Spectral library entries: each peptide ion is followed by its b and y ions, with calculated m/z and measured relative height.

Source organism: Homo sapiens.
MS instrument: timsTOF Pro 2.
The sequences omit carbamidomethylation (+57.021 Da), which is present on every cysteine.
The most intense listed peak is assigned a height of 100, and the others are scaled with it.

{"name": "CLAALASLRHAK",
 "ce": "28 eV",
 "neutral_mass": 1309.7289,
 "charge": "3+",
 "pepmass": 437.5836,
 "msms": {"345.159": [31, "b3"], "355.209": [46, "y3"], "391.735": [39, "y7++"], "416.196": [19, "b4"], "448.277": [54, "y8++"], "483.796": [98, "y9++"], "511.310": [46, "y4"], "519.314": [49, "y10++"], "529.280": [41, "b5"], "575.856": [46, "y11++"], "582.819": [42, "b11++"], "600.317": [34, "b6"], "624.394": [43, "y5"], "711.426": [73, "y6"], "782.463": [100, "y7"], "895.547": [50, "y8"], "956.535": [38, "b9"], "966.584": [35, "y9"], "1037.621": [29, "y10"]}}

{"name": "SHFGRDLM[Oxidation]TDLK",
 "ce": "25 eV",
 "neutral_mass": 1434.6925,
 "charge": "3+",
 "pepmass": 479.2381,
 "msms": {"225.098": [29, "b2"], "260.197": [26, "y2"], "372.167": [41, "b3"], "480.721": [62, "b8++"], "531.245": [43, "b9++"], "532.774": [43, "y9++"], "588.759": [77, "b10++"], "606.308": [100, "y10++"], "645.301": [29, "b11++"], "674.838": [25, "y11++"], "700.316": [34, "b6"]}}

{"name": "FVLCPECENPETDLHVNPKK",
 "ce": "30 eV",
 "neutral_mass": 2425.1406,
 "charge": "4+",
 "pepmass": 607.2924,
 "msms": {"247.144": [21, "b2"], "360.228": [20, "b3"], "361.719": [32, "y6++"], "372.261": [30, "y3"], "418.261": [44, "y7++"], "486.303": [21, "y4"], "520.259": [21, "b4"], "526.298": [25, "y9++"], "585.372": [25, "y5"], "590.820": [28, "y10++"], "617.312": [24, "b5"], "639.346": [100, "y11++"], "696.367": [37, "y12++"], "722.431": [26, "y6"], "746.354": [35, "b6"], "760.889": [29, "y13++"], "835.515": [22, "y7"], "840.904": [31, "y14++"], "905.425": [23, "y15++"], "906.385": [5, "b7"], "950.542": [10, "y8"], "953.952": [19, "y16++"], "1033.967": [15, "y17++"], "1035.427": [16, "b8"], "1051.589": [15, "y9"], "1149.470": [11, "b9"], "1180.632": [10, "y10"], "1277.685": [17, "y11"]}}

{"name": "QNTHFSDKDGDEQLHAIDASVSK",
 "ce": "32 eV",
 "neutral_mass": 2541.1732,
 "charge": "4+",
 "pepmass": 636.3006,
 "msms": {"464.248": [94, "y9++"], "479.723": [69, "b8++"], "491.282": [69, "y5"], "537.236": [100, "b9++"], "606.309": [49, "y6"], "628.284": [52, "b5"], "706.854": [91, "y13++"], "719.393": [54, "y7"], "735.365": [82, "y14++"], "790.430": [68, "y8"], "792.879": [86, "y15++"], "808.353": [46, "b14++"], "830.343": [49, "b7"], "856.926": [90, "y16++"], "876.882": [59, "b15++"], "927.489": [44, "y9"], "1031.490": [61, "y19++"]}}

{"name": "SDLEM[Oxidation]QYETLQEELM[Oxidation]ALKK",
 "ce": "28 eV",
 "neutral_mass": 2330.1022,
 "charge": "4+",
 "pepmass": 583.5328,
 "msms": {"203.066": [48, "b2"], "424.749": [100, "y7++"], "445.193": [29, "b4"], "459.329": [5, "y4"], "489.270": [87, "y8++"], "553.300": [83, "y9++"], "592.228": [48, "b5"], "606.364": [61, "y5"], "609.842": [42, "y10++"], "660.366": [68, "y11++"], "720.287": [49, "b6"], "724.887": [85, "y12++"], "806.419": [71, "y13++"], "848.491": [42, "y7"], "883.350": [30, "b7"], "943.966": [79, "y15++"], "977.534": [27, "y8"], "1105.592": [50, "y9"], "1113.440": [30, "b9"], "1218.676": [33, "y10"], "1226.525": [14, "b10"]}}

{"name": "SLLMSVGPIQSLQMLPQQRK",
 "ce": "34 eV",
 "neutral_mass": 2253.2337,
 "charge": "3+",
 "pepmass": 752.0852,
 "msms": {"303.214": [52, "y2"], "445.248": [24, "b4"], "559.331": [31, "y4"], "571.329": [37, "y9++"], "656.384": [35, "y5"], "783.943": [73, "y13++"], "812.454": [100, "y14++"], "861.988": [53, "y15++"], "900.508": [28, "y7"], "905.504": [70, "y16++"], "971.024": [58, "y17++"], "1027.566": [72, "y18++"], "1028.567": [48, "y8"], "1356.742": [34, "y11"]}}

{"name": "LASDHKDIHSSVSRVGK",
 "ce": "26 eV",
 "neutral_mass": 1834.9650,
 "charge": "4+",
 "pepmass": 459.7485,
 "msms": {"230.156": [6, "y4++"], "387.187": [77, "b4"], "410.238": [7, "y8++"], "459.304": [45, "y4"], "478.767": [83, "y9++"], "509.259": [100, "b9++"], "535.309": [59, "y10++"], "546.336": [6, "y5"], "592.823": [52, "y11++"], "645.404": [93, "y6"], "656.870": [73, "y12++"], "725.400": [55, "y13++"], "732.436": [40, "y7"], "767.368": [48, "b7"], "819.468": [48, "y8"], "826.429": [73, "y15++"], "956.527": [55, "y9"]}}